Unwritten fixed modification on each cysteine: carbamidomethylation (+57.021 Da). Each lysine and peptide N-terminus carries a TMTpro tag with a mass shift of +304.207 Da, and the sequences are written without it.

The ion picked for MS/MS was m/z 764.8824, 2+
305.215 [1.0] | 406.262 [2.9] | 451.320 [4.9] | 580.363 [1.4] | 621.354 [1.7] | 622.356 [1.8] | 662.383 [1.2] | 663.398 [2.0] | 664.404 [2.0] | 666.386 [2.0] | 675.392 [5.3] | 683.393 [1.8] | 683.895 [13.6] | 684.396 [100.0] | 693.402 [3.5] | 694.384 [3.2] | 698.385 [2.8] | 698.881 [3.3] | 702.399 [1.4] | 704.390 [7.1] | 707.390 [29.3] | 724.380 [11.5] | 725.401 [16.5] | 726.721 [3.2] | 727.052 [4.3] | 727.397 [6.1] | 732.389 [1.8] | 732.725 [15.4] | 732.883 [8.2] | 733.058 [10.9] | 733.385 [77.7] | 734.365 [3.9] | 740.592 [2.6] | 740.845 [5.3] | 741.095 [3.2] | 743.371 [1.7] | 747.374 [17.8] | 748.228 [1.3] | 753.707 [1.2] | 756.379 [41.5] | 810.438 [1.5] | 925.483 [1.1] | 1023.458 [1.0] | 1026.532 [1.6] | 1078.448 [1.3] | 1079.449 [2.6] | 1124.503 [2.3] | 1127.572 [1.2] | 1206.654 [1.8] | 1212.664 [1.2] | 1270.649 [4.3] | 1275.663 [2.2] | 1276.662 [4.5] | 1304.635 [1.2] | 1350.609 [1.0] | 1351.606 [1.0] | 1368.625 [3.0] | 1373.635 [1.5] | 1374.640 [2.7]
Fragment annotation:
- 732.883: precursor-CH4SO++
- 704.390: b4-H3PO4+
- 727.397: y3+
- 451.320: y1+
- 406.262: b1+
- 663.398: y3-CH4SO+
- 621.354: b3+
- 810.438: y4-H3PO4+
- 580.363: y2+
- 1078.448: b6+
- 305.215: cleaved tag
Shortlist:
* TTNT(+79.97)M(+15.99)EK 0.85
Mods: phosphorylation on T4 and oxidation on M5
Chemical formula: C48[13C]14H108N11[15N]4O24PS
Precursor mass error: +0.1 ppm
Bonds covered: 5 of 6
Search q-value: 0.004
Protein: Translation-enhancing factor (PF3D7_0202400, O96127)
Position in protein: 256-262
Neutral mass: 1527.750 Da
Stretches of unproven order: T2-N3

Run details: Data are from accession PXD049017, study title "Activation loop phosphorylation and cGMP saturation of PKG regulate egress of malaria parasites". Biological source: Plasmodium falciparum 3D7. Sample details: strain: 3D7; material: schizonts; treatment: compound 2 for 2 h then washout for 15 min; extract: phosphopeptides (SMOAC TiO2 and Fe-NTA), high pH reversed-phase fraction; tmt mix: PKG-GFP control, pkg T695A and pkg T695E lines (rapamycin treated), 3 biological x 2 technical replicates; fraction: 4. Digestion was done with trypsin. Run on Orbitrap Eclipse, fragmented with CID.